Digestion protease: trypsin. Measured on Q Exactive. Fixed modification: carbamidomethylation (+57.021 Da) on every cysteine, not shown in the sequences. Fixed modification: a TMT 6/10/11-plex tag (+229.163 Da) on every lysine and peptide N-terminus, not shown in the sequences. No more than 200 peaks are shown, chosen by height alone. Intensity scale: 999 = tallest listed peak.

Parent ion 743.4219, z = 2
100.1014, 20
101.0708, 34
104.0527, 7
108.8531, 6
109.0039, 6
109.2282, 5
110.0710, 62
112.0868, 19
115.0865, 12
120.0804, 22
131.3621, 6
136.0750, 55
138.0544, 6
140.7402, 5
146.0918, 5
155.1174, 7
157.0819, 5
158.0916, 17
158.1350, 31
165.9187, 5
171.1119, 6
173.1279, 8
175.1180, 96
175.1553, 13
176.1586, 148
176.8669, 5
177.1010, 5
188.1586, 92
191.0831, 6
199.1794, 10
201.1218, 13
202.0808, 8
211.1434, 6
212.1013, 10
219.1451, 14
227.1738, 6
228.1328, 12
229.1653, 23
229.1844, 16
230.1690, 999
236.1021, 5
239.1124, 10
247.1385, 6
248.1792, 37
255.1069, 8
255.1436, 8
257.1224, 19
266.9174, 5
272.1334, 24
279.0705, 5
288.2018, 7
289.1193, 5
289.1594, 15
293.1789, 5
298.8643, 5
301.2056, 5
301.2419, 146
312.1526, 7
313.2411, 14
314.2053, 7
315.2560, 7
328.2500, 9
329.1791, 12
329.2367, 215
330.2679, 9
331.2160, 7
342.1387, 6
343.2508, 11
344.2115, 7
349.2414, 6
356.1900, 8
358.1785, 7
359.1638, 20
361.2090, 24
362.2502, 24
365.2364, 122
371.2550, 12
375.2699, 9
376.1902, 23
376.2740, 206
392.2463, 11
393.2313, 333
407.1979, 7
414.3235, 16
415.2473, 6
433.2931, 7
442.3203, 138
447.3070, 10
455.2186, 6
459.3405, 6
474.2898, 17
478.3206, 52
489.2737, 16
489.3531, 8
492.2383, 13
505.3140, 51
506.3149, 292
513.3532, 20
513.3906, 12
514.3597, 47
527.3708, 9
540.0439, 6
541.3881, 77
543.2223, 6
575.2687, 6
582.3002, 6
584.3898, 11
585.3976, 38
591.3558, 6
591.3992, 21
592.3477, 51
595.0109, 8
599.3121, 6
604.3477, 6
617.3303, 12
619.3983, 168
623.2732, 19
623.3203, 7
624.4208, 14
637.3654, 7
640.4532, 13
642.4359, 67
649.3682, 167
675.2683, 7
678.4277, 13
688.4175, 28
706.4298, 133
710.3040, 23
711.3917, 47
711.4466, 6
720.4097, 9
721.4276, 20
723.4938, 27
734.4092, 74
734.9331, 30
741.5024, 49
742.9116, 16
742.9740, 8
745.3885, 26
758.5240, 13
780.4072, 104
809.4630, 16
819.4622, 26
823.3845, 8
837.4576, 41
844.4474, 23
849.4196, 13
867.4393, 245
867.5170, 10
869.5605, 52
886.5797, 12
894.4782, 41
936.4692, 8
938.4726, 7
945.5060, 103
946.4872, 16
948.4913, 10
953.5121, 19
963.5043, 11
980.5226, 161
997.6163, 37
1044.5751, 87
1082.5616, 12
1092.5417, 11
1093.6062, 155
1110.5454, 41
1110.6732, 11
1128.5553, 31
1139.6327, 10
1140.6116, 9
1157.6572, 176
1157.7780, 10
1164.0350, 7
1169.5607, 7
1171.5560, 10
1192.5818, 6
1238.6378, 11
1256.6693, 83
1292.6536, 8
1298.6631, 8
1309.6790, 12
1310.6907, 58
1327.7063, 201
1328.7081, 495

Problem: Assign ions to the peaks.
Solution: {"104.0527": "Imm-M", "136.0750": "Imm-Y", "230.1690": "whole tag", "314.2053": "int. LLS", "365.2364": "a1", "376.2740": "y1", "393.2313": "b1", "478.3206": "a2", "505.3140": "y2", "506.3149": "b2", "591.3992": "a3", "592.3477": "y3", "619.3983": "b3", "649.3682": "y4", "688.4175": "b4-H2O", "706.4298": "b4", "734.4092": "prec-H2O^2", "780.4072": "y5", "819.4622": "b5-H2O", "867.4393": "y6", "963.5043": "b7-H2O", "980.5226": "y7", "1093.6062": "y8"}

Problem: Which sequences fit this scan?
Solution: {"YLLSMGSEK": "99%"}